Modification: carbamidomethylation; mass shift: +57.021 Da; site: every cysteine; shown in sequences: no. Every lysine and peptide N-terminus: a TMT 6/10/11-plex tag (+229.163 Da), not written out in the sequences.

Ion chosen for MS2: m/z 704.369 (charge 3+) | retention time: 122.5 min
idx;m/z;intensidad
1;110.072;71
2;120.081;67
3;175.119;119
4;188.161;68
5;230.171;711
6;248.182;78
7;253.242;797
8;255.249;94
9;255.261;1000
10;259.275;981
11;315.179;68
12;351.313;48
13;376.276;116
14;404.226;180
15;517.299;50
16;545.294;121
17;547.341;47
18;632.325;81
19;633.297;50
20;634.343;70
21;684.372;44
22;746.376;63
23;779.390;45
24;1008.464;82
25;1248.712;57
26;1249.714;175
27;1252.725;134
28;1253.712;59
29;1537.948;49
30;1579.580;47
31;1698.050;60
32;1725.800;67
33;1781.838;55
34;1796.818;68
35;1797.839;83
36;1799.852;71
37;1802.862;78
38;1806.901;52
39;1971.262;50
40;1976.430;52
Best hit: WESFNDKLNDTQR
Match probability: 0.90
Modified residues: only the fixed ones
Chemical formula: C87[13C]8H145N23[15N]2O29
Share of listed intensity explained: 25%
Precursor neutral mass: 2110.085 Da
Order not shown by the fragments: W1-E2, N5-D6, N9-D10, T11-Q12
Peak identities: 230.17 whole tag | 404.23 y3 | 545.29 b2 | 175.12 y1 | 1008.46 b6 | 632.33 b3 | 120.08 immonium F | 746.38 y6 | 517.30 a2 | 633.30 y5 | 779.39 b4

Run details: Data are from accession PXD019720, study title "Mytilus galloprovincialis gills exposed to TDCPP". In terms of species, the sample is from Mytilus galloprovincialis. Experimental condition: run type: fraction series; material: gills; mixed conditions: control, solvent control (acetone) and TDCPP 10 µg/L at 7 and 28 days; extract: high pH reversed-phase peptide fraction; fraction: fraction 6. The protease used was trypsin. MS instrument: LTQ Orbitrap Elite.